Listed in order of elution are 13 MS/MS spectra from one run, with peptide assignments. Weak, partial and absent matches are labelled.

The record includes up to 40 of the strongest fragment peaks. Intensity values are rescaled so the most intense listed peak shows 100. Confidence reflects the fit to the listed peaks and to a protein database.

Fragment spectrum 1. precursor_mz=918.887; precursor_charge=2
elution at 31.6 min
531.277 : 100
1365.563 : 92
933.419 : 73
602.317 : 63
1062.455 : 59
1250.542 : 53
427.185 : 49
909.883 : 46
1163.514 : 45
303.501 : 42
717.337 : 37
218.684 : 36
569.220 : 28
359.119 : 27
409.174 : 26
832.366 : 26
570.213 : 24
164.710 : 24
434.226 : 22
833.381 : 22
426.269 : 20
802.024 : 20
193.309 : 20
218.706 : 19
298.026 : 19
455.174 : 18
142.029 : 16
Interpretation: QDDIDSTETDDAPSAEK
ID confidence: 0.99
Competing matches: none close
Formula: C72H113N19O37 | Share of listed intensity explained: 69% | Backbone bonds with an ion: 11 of 16 | Protein's organism: Drosophila melanogaster | Observed mass: 1835.759 Da
Peak identities:
531.277  y5
1365.563  y13
933.419  y9
602.317  y6
1062.455  y10
1250.542  y12
909.883  p-H2O^2
1163.514  y11
717.337  y7
569.220  b5-H2O
359.119  b3
832.366  y8
570.213  b5-NH3
434.226  y4
455.174  b4-NH3

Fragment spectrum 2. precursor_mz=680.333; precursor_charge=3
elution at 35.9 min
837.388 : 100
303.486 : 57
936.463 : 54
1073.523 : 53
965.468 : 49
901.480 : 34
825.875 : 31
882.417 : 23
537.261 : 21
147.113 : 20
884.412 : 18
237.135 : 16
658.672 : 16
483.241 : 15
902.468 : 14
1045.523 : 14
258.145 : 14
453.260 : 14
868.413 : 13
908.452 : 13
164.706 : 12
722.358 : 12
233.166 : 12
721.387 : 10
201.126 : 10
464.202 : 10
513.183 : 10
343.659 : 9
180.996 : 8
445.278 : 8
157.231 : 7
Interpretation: RAPQPGDDVHPM(+15.99)FEGLQK at M+1
ID confidence: 0.98
Competing matches: none close
Formula: C88H136N26O28S | Share of listed intensity explained: 74% | Backbone bonds with an ion: 11 of 17 | Protein's organism: Drosophila melanogaster | Observed mass: 2037.977 Da (M+1 peak)
Peak identities:
837.388  b8
936.463  b9
1073.523  b10
965.468  y8
901.480  y8-CH4SO
825.875  b15^2
882.417  b16^2
537.261  b10^2
147.113  y1
237.135  internal VH
658.672  p-CH4SO^3
483.241  y8^2
1045.523  a10
258.145  y2-NH3
453.260  b4
868.413  y7
722.358  b7
721.387  y6
445.278  y4

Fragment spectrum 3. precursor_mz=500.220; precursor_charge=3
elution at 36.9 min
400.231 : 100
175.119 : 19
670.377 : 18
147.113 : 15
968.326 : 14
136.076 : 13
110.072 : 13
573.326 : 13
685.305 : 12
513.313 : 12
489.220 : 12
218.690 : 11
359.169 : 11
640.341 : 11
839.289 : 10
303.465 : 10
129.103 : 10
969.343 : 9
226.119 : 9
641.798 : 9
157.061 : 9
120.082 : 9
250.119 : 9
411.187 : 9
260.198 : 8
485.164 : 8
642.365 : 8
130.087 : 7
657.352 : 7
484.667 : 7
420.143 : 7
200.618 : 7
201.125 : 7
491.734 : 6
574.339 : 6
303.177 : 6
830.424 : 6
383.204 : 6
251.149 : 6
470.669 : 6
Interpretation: ESNGEFGNELPQR with a sodium ion in place of a proton (+21.982 Da) (unlocalised)
ID confidence: 0.90
Competing matches: none close
Observed mass: 1497.638 Da
Peak identities:
400.231  y3
175.119  y1
968.326  b9-H2O
685.305  y12^2
513.313  y4
839.289  b8-H2O
226.119  internal PQ
641.798  y11^2
120.082  imm(F)
200.618  y3^2
303.177  y2
383.204  y3-NH3

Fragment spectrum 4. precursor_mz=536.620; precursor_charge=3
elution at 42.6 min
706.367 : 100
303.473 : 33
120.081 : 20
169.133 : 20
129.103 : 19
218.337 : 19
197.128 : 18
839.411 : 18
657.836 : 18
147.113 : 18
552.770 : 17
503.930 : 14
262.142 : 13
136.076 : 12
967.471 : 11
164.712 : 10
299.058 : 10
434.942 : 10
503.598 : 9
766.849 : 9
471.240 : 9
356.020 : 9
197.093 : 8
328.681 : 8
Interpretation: VPPPIHQFSQ(+0.98)TLDK
ID confidence: 0.85
Competing matches: VPPPIHQ(+0.98)FSQTLDK [0.05]
The site of the modification is ambiguous.
Formula: C74H114N18O22 | Share of listed intensity explained: 68% | Backbone bonds with an ion: 8 of 13 | Protein's organism: Drosophila melanogaster | Observed mass: 1606.838 Da
Peak identities, assuming the first:
706.367  y12^2
120.081  imm(F)
169.133  a2
129.103  y1-H2O
197.128  b2
839.411  y7
657.836  y11^2
147.113  y1
552.770  y9^2
503.930  y13^3 M+1
262.142  y2
967.471  y8
503.598  y13^3

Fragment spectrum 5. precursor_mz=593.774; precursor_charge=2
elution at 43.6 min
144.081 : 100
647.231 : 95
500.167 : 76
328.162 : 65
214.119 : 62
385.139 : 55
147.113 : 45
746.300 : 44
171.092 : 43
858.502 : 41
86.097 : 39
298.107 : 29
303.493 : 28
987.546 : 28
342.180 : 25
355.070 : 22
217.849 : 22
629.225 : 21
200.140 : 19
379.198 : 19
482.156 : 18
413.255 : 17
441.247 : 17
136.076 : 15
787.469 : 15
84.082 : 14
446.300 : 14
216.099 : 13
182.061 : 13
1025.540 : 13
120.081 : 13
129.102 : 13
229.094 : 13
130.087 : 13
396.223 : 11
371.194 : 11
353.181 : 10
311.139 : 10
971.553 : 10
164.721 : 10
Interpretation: VNNIVFDSC[+47.9847]K
ID confidence: 0.40
Competing matches: something unlisted [0.60]
Observed mass: 1185.533 Da
Peak identities:
647.231  y5
500.167  y4
328.162  b3
214.119  b2
385.139  y3
147.113  y1
746.300  y6
86.097  imm(L/I)
298.107  y2
342.180  internal NNI
629.225  y5-H2O
482.156  y4-H2O
441.247  b4
84.082  imm(K-NH3)
120.081  imm(F)
129.102  y1-H2O
229.094  internal NN
130.087  y1-NH3
311.139  b3-NH3

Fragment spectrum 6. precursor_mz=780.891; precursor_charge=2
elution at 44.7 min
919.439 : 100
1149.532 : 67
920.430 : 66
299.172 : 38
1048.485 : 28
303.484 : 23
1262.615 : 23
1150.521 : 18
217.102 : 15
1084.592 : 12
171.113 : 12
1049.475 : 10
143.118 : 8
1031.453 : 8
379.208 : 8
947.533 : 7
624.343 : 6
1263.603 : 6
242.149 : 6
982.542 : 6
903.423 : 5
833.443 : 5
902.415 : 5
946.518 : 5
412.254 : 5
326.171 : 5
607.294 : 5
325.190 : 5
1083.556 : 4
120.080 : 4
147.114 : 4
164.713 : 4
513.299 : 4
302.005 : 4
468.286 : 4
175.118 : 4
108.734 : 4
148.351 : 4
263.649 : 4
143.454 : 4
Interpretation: GLQLTQ(+0.98)PNTNNFGR
ID confidence: 0.80
Competing matches: GLQLTQPN(+0.98)TNNFGR [0.15]
The site of the modification is ambiguous.
Protein's organism: Drosophila melanogaster | Observed mass: 1559.767 Da
Peak identities, assuming the first:
919.439  y8
1149.532  y10
299.172  b3
1048.485  y9
1262.615  y11
171.113  b2
143.118  a2
1031.453  y9-NH3
379.208  y3
624.343  b6-H2O
242.149  internal LQ
903.423  y8-NH3 M+1
902.415  y8-NH3
412.254  b4
607.294  y5
120.080  imm(F)
513.299  b5
175.118  y1

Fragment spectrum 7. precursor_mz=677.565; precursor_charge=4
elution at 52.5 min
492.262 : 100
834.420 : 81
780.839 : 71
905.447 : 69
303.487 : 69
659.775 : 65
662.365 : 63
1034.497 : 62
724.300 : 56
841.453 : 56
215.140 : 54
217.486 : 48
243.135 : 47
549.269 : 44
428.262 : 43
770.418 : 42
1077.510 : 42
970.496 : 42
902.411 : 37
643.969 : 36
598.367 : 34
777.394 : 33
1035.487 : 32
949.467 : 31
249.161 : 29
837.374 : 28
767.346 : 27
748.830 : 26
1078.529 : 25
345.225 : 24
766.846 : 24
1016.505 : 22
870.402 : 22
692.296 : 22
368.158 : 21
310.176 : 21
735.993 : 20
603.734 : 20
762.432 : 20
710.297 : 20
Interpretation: IENQQGMHNLDEIIEAGDGIM(+15.99)VAR with a potassium ion in place of a proton (+37.956 Da) (unlocalised)
ID confidence: 0.40
Competing matches: something unlisted [0.60]
Observed mass: 2706.231 Da
Peak identities:
492.262  y4
834.420  y8
780.839  b13^2
905.447  y9
659.775  b11^2
662.365  y6
1034.497  y10
724.300  b12^2
841.453  y9-CH4SO
215.140  a2
243.135  b2
428.262  y4-CH4SO
770.418  y8-CH4SO
970.496  y10-CH4SO
598.367  y6-CH4SO
777.394  y7
837.374  b14^2
345.225  y3

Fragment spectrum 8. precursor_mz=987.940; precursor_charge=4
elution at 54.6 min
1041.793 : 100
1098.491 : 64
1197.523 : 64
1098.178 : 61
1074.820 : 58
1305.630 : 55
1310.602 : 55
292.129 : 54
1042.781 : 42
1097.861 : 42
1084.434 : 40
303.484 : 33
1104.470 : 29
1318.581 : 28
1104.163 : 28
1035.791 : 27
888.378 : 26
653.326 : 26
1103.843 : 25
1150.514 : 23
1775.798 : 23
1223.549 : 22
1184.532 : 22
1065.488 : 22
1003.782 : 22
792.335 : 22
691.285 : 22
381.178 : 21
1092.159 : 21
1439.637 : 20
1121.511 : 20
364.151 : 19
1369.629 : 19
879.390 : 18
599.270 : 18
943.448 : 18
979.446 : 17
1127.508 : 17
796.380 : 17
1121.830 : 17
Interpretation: DYFGAHTYELLGQEGQFHHTNW(+3.99)TGTGGNVSASTYQA
ID confidence: 0.35
Competing matches: something unlisted [0.65]
Observed mass: 3947.731 Da
Peak identities:
1041.793  b28^3
1197.523  b10
1074.820  b29^3
1310.602  b11
292.129  internal W(+3.99)T
1084.434  b9
1318.581  b22^2
1103.843  b30^3
1775.798  b33-H2O^2
1223.549  b21^2
1003.782  b27^3
792.335  b7
691.285  b6
381.178  y3
1439.637  b25-NH3^2
364.151  y3-NH3
879.390  b22^3
599.270  b10^2
979.446  y10-H2O
1127.508  b31^3

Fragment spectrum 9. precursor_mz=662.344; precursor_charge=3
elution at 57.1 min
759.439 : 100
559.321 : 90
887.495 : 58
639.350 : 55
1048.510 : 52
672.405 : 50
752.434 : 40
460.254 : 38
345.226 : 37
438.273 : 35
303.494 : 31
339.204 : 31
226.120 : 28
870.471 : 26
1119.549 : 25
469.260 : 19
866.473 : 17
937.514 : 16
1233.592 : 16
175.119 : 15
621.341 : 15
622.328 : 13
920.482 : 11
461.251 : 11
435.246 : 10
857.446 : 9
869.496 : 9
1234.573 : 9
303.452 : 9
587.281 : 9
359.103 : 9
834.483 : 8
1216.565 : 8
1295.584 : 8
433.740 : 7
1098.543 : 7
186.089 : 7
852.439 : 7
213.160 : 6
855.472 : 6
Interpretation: PQLVSNINAC[+58.0055]QSIVDAVR
ID confidence: 0.90
Competing matches: none close
Protein's organism: Drosophila melanogaster | Observed mass: 1984.010 Da
Peak identities:
759.439  y7
559.321  y5
887.495  y8
639.350  b6
1048.510  y9
672.405  y6
752.434  b7
460.254  y4
345.226  y3
438.273  b4
339.204  b3
226.120  b2
870.471  y8-NH3
1119.549  y10
866.473  b8
937.514  b9
1233.592  y11
175.119  y1
621.341  b6-H2O
622.328  b6-NH3
920.482  b9-NH3
435.246  y8-H2O^2
1216.565  y11-NH3
186.089  internal NA
213.160  internal LV

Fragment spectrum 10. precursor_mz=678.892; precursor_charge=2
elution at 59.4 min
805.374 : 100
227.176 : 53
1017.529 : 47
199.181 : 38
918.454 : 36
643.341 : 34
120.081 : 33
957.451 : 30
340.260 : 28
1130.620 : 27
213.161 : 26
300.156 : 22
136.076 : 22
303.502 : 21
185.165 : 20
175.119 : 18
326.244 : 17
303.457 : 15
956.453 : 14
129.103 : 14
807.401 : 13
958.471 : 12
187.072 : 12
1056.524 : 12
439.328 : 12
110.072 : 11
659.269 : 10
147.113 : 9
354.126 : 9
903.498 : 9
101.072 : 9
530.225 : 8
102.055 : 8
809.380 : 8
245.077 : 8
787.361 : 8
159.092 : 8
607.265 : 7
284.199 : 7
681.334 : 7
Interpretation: LLIVIPTW(+15.99)EEK
ID confidence: 0.70
Competing matches: something unlisted [0.30]
Observed mass: 1355.769 Da
Peak identities:
805.374  y6
227.176  b2
1017.529  y8
199.181  a2
918.454  y7
340.260  b3
1130.620  y9
213.161  internal IV
185.165  internal IV-CO
326.244  internal LIV
129.103  y1-H2O
439.328  b4
659.269  internal PTW(+15.99)EE
147.113  y1
530.225  internal PTW(+15.99)E
102.055  imm(E)
787.361  y6-H2O
159.092  imm(W)
607.265  y4

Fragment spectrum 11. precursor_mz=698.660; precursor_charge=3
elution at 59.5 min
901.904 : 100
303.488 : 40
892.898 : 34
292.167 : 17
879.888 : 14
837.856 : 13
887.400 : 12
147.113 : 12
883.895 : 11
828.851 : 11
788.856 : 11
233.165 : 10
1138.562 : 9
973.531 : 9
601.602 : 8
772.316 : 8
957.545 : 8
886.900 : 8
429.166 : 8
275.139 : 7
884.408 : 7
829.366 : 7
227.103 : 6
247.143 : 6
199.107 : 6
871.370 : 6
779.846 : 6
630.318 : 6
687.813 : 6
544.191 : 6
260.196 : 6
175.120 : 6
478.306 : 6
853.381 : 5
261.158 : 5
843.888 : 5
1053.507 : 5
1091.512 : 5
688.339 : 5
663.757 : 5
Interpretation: YKPESDDLSAETIEAFLK, carrying a calcium ion in place of two protons (+37.947 Da) at an undetermined site
ID confidence: 0.40
Competing matches: something unlisted [0.60]
Observed mass: 2092.958 Da
Peak identities:
901.904  y16^2
892.898  y16-H2O^2
292.167  b2
147.113  y1
788.856  y14^2
233.165  internal FL-CO
601.602  y16^3
275.139  b2-NH3
227.103  internal PE
199.107  internal PE-CO
779.846  y14-H2O^2
630.318  y11^2
544.191  internal PESDD
260.196  y2
478.306  y4
853.381  y15^2
261.158  internal FL

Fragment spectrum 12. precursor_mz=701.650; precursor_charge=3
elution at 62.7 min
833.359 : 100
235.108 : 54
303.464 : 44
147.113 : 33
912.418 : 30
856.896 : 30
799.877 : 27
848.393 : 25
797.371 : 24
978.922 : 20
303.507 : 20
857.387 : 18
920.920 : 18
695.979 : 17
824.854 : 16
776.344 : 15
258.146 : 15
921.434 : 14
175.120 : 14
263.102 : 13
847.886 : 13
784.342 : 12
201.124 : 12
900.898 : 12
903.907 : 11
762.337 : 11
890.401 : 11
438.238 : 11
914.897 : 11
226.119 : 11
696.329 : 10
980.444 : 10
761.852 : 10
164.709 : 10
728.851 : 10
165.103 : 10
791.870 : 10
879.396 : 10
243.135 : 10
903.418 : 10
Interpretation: DFQNPLITAYYSVDYQK + a calcium ion in place of two protons (+37.947 Da) (site open)
ID confidence: 0.40
Competing matches: something unlisted [0.60]
Observed mass: 2101.928 Da
Peak identities:
235.108  a2
147.113  y1
912.418  y15-NH3^2
856.896  y14^2
799.877  y13^2
848.393  y14-NH3^2
920.920  y15^2
695.979  p-NH3^3
258.146  y2-NH3
263.102  b2
847.886  y14-H2O^2
438.238  y3

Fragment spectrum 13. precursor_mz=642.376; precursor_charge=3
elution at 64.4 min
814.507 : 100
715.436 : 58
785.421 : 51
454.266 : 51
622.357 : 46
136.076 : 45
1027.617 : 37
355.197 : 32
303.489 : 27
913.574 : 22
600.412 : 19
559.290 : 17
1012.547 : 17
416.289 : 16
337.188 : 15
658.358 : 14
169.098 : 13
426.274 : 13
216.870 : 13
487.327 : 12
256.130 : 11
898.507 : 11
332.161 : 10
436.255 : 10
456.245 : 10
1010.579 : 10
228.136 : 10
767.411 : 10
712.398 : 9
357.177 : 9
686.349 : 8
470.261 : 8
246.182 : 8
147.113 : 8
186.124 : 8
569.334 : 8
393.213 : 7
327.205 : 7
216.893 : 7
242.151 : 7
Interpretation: PASVVPAYLNVVDIAGLVK
ID confidence: 0.99
Competing matches: none close
Formula: C90H149N21O25 | Share of listed intensity explained: 86% | Backbone bonds with an ion: 15 of 18 | Observed mass: 1924.106 Da
Peak identities:
814.507  y8
715.436  y7
785.421  b8
454.266  b5
622.357  b7
136.076  imm(Y)
1027.617  y10
355.197  b4
913.574  y9
600.412  y6
559.290  internal PAYLN
1012.547  b10
416.289  y4
337.188  b4-H2O
658.358  internal PAYLNV
169.098  b2
426.274  a5
487.327  y5
256.130  b3
898.507  b9
332.161  internal PAY
436.255  b5-H2O
228.136  a3
767.411  b8-H2O
357.177  internal DIAG
246.182  y2
147.113  y1
327.205  a4
242.151  internal IAG

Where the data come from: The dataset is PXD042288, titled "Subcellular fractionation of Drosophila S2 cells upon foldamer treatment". The sample under study is from Drosophila melanogaster. The study examines how synthetic foldamers that mimic double-stranded DNA affect the chromatin-bound proteome, with a focus on interference with the origin recognition complex. Drosophila cells were grown with 10 µM foldamer or without foldamer for 48 h, then separated into subcellular fractions for proteomic comparison. Cells were separated with a subcellular protein fractionation kit with an adapted MNase step, then digested by iST with SP3. Peptides were run on nanoLC C18 with a 50-min gradient and DDA on a Q Exactive HF or Orbitrap Exploris 480. Recorded for this sample: material: cultured cells; medium: Schneider's Drosophila medium; time: 48 h. The protease used was trypsin. Setup: Q Exactive HF, HCD.